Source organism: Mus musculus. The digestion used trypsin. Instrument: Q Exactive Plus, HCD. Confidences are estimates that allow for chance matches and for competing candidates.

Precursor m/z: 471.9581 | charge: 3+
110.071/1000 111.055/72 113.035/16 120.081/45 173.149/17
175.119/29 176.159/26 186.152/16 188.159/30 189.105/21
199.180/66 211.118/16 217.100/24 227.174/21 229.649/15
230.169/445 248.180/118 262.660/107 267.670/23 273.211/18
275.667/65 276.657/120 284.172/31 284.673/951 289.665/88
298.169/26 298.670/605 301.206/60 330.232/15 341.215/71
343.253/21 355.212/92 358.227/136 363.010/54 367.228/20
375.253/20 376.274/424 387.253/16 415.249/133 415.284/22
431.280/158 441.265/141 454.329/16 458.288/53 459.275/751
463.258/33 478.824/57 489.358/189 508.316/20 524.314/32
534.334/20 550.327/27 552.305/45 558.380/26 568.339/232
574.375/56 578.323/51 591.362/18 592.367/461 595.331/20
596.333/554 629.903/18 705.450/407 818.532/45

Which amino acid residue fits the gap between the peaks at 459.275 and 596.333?
Between the peaks lies a gap of 137.058, matching histidine (H), for which the residue mass is 137.059.

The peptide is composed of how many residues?
Residue count: 9.

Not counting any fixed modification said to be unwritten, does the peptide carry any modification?
Yes. Modification(s): a TMT 6/10/11-plex tag on the N-terminus and a TMT 6/10/11-plex tag on K9.

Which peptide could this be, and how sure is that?
[TMT6plex]-AGTHILCIK[TMT6plex]
Estimated confidence: 99%

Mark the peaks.
376.274,y(1)
489.358,y(2)
592.367,y(3)
705.450,y(4)
818.532,y(5)
301.206,b(1)
358.227,b(2)
459.275,b(3)
596.333,b(4)
298.670,b(4)++
355.212,b(5)++
463.258,b(7)++
441.265,b(3)-H2O
578.323,b(4)-H2O
289.665,b(4)-H2O++
273.211,a(1)
330.232,a(2)
431.280,a(3)
568.339,a(4)
189.105,int(LC-CO)
199.180,int(IL-CO)
217.100,int(LC)
227.174,int(IL)
110.071,Imm-H
230.169,tag ion

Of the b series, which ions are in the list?
b1, b2, b3, b4, b5 and b7.

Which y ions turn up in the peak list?
y1, y2, y3, y4 and y5.

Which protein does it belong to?
Pyruvate carboxylase, mitochondrial (Pc, Q05920), residues 733 to 741 (not unique: other genes encoding it, 1).